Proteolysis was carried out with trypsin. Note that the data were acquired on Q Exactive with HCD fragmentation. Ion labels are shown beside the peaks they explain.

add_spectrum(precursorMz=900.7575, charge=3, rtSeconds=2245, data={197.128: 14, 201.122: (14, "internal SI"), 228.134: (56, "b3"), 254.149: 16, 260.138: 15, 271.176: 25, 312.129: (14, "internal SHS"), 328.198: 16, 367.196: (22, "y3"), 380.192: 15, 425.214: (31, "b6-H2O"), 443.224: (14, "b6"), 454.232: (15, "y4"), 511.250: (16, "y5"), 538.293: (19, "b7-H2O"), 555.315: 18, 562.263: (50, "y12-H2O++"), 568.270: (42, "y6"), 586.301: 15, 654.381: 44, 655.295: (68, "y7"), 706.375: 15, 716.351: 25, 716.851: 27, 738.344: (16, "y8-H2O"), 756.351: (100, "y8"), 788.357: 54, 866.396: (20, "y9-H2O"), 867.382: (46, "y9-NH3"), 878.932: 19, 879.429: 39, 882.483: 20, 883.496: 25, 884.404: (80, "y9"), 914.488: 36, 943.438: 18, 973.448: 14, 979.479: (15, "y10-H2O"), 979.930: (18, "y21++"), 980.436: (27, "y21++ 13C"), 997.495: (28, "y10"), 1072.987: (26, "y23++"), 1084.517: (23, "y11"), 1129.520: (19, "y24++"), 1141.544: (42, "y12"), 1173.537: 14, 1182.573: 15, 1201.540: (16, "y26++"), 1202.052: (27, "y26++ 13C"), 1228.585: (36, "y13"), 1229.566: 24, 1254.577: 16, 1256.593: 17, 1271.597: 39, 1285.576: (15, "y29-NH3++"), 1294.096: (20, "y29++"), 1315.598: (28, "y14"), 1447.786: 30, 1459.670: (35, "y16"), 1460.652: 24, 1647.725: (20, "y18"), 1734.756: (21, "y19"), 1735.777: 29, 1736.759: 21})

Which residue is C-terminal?
K (lysine).

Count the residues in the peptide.
Residue count: 30.

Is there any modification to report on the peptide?
No modification to report.

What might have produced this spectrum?
LGGAGSISVSHSGMGSSSGSIQTSGGSGYK
P(correct): 99%

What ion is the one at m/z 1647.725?
mz=1647.725; ion=y18; description=the last 18 residues (GMGSSSGSIQTSGGSGYK), charge 1+

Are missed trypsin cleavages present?
Missed cleavages: none.